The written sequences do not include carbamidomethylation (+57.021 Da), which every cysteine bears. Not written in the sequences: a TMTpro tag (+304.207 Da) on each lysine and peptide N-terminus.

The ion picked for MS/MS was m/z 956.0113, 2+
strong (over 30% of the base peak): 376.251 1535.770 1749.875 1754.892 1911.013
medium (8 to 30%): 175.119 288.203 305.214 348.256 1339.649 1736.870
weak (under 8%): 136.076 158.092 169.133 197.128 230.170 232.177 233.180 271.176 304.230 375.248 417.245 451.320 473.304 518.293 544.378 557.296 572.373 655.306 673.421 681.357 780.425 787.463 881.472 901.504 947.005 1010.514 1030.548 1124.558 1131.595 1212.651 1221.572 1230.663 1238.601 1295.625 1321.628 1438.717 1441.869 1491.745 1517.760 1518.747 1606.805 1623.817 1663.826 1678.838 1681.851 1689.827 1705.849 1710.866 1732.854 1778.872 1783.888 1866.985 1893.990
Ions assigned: 136.076 is imm(Y); 158.092 is y1-NH3; 169.133 is PV-CO internal; 175.119 is y1; 197.128 is PV internal; 271.176 is y2-NH3; 288.203 is y2; 305.214 is tag ion; 348.256 is a1; 376.251 is b1; 417.245 is y3; 473.304 is b2; 518.293 is y4; 544.378 is a3; 572.373 is b3; 655.306 is PVTNNE internal; 673.421 is b4; 681.357 is y5; 780.425 is y6; 787.463 is b5; 881.472 is y7; 901.504 is b6; 947.005 is precursor-H2O++; 1010.514 is y8; 1030.548 is b7; 1124.558 is y9; 1131.595 is b8; 1212.651 is b9-H2O; 1221.572 is y10-NH3; 1230.663 is b9; 1238.601 is y10; 1321.628 is y11-H2O; 1339.649 is y11; 1438.717 is y12; 1517.760 is y13-H2O; 1518.747 is y13-NH3; 1535.770 is y13; 1606.805 is b12-NH3; 1623.817 is b12; 1911.013 is precursor
Shortlist:
#1 APVTNNETVYTEIR, 99%
Theoretical neutral mass: 1910.0070 Da | Error: +0.5 ppm | Matched intensity: 68% | Observed mass: 1910.008 Da

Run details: Organism(s): Python bivittatus. Conditions of this sample: material: heart ventricle tissue; mixed: pooled feeding timepoints (TMT multiplex). The protease used was trypsin. Mass spectrometer: Q Exactive HF-X. Multiply charged fragments may be listed at their singly charged m/z, since the data were charge-deconvoluted.